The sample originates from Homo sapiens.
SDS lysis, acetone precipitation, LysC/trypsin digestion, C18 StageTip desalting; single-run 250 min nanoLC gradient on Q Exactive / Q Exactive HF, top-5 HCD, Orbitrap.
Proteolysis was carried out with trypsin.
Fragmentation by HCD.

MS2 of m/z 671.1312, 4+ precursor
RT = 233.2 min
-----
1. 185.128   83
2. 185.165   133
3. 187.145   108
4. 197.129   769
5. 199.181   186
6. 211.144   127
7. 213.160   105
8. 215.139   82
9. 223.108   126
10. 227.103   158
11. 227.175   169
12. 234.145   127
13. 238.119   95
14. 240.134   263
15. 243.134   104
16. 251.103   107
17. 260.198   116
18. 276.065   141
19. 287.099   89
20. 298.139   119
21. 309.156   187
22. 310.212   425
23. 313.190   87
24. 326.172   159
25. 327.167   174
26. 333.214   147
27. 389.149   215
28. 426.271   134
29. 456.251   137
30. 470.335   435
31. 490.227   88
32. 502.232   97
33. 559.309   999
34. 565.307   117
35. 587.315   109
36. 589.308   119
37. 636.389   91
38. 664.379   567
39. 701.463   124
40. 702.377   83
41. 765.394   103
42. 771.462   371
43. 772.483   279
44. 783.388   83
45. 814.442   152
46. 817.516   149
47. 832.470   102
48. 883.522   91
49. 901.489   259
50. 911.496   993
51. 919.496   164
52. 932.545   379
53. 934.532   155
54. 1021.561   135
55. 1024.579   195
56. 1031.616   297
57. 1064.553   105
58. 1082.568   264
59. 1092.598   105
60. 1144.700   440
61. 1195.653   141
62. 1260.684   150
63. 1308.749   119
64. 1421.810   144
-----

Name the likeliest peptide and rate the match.
SLVHAGVPASYLLIPAASYVLPEVSK
Assignment confidence: high
Alternative assignments: n/a

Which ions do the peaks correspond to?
{"y2": 234.145, "internal PAA": 240.134, "internal VLP": 310.212, "internal PEV": 326.172, "internal PAAS": 327.167, "y3": 333.214, "internal PAASY": 490.227, "y5": 559.309, "b6": 565.307, "a7": 636.389, "b7": 664.379, "y7": 771.462, "b9": 832.470, "b10-H2O": 901.489, "b10": 919.496, "y8": 934.532, "y9": 1021.561, "b11-H2O": 1064.553, "b11": 1082.568, "y10": 1092.598, "b12": 1195.653, "y12": 1260.684, "b13": 1308.749, "b14": 1421.810}

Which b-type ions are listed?
b6, b7, b9, b10, b11, b12, b13 and b14.

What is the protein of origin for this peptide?
Translation initiation factor eIF2B subunit delta (EIF2B4, Q9UI10), residues 375 to 400.

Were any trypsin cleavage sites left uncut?
No.

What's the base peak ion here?
m/z 559.309 corresponds to y5, i.e. the last 5 residues (PEVSK), charge 1+.